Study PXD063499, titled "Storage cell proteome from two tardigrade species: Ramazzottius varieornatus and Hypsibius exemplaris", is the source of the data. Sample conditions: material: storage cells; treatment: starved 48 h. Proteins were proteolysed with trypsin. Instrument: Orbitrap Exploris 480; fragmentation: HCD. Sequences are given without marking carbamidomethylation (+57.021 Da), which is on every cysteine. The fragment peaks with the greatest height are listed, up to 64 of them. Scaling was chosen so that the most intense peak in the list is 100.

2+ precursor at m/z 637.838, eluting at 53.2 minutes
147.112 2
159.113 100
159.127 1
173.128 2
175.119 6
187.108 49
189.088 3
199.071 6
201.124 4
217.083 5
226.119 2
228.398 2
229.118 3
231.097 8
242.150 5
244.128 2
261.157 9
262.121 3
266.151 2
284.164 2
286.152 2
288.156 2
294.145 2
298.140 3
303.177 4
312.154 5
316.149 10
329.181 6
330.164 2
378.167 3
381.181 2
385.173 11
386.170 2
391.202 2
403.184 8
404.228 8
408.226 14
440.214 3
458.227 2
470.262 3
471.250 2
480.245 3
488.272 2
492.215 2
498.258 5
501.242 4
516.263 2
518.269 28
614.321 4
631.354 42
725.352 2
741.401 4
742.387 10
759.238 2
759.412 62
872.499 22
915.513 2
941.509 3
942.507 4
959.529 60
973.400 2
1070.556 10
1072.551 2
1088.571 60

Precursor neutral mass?
By the relation M = (m/z − 1.00728) × 2, M is 1273.661 Da.

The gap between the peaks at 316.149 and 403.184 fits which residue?
The gap is 87.035, which matches serine (S), residue mass 87.032.

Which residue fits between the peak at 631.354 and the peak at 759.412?
A residue mass of 128.059, that of glutamine (Q), matches the observed gap of 128.058.

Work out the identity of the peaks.
mz,ion
175.119,y1
303.177,y2
404.228,y3
518.269,y4
631.354,y5
759.412,y6
872.499,y7
959.529,y8
1088.571,y9
187.108,b2
316.149,b3
403.184,b4
516.263,b5
286.152,y2-NH3
501.242,y4-NH3
614.321,y5-NH3
741.401,y6-H2O
742.387,y6-NH3
941.509,y8-H2O
942.507,y8-NH3
1070.556,y9-H2O
298.140,b3-H2O
385.173,b4-H2O
498.258,b5-H2O
159.113,a2
288.156,a3
488.272,a5
173.128,int. SL-CO
189.088,int. ES-CO
199.071,int. ES-H2O
201.124,int. SL
217.083,int. ES
229.118,int. VE
242.150,int. LQ
312.154,int. ESL-H2O
329.181,int. SLQ
330.164,int. ESL
458.227,int. ESLQ

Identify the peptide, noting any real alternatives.
SVESLQLNTQR [99%]

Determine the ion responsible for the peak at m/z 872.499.
The ion observed at m/z 872.499 is y7. It represents the last 7 residues (LQLNTQR), charge 1+.

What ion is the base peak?
The peak at m/z 159.113 is the ion a2, which here means the first 2 residues (SV), charge 1+, minus CO.

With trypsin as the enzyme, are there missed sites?
No missed cleavages.

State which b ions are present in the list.
b2, b3, b4 and b5.